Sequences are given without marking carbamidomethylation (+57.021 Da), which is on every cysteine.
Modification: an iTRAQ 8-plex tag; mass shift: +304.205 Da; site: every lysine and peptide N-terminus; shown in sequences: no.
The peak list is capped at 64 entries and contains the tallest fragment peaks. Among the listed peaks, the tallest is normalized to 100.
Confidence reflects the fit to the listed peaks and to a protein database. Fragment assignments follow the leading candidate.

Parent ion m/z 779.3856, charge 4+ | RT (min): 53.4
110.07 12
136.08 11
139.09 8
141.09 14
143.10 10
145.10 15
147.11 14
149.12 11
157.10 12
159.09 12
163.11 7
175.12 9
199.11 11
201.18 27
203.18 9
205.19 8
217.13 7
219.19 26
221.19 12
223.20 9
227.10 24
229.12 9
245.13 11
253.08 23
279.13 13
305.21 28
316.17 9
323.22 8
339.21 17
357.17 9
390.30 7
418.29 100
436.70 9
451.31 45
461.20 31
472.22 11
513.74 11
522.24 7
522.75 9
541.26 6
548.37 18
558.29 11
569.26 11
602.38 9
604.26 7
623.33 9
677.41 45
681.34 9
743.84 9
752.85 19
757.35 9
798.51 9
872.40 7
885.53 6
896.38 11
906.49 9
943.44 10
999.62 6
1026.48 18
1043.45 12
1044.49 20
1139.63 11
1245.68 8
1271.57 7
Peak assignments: y1 +K 451.31, y3 +PE 677.41, y3²⁺ 339.21, y5 +ND 906.49, y8 +PEL 1245.68, y8²⁺ 623.33, b5 872.40, b5²⁺ 436.70, b6 +A 943.44, b6²⁺ 472.22, b7 +T 1044.49, b7²⁺ 522.75, b11²⁺ 752.85, b7-H2O 1026.48, b7-H2O²⁺ 513.74, b11-H2O²⁺ 743.84, int ELN 357.17, int PFTD 461.20, int PELND 569.26, immonium H 110.07
Proposed sequence: HDDAEATPFTDFFAPELNDPEK
Probability correct: 0.90
PTMs: only the fixed ones
Monoisotopic mass: 3113.5079 Da
Precursor mass error: +1.7 ppm
Share of listed intensity explained: 34%
Bond coverage: 8 of 21
Taxon: Penaeus vannamei
Measured neutral mass: 3113.513 Da
Order not shown by the fragments: H1-E5, P8-D11, F12-A14, P15-L17, N18-D19, P20-E21

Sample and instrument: The sample derives from Penaeus vannamei. Conditions of this sample: material: hepatopancreas; treatment: white spot syndrome virus infection; time: 12 h post infection. The peptides result from digestion with trypsin. Spectra from Q Exactive HF.